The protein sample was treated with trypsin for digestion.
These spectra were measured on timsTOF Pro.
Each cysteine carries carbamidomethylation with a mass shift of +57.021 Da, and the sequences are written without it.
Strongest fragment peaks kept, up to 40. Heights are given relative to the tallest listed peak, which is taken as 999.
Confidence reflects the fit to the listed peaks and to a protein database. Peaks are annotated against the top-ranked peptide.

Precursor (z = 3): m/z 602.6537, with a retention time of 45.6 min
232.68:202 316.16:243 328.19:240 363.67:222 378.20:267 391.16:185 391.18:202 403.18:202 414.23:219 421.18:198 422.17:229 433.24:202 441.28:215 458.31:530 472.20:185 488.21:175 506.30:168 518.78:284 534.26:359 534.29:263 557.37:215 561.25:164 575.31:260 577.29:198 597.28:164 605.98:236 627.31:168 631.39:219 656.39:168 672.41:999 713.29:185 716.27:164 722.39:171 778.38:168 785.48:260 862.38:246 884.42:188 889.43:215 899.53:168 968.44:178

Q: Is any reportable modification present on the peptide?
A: No.

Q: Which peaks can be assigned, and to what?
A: 458.31 -> y4, 557.37 -> y5, 672.41 -> y6, 785.48 -> y7, 899.53 -> y8, 421.18 -> b4, 534.26 -> b5, 316.16 -> b6++, 778.38 -> b7, 441.28 -> y4-NH3, 328.19 -> y6-NH3++, 403.18 -> b4-H2O, 889.43 -> b8-H2O, 391.16 -> FEN internal, 472.20 -> ENLD internal

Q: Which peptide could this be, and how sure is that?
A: HPDAIPFENLDVLLGR
ID confidence: secure, 99%

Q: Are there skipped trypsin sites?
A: Zero missed sites.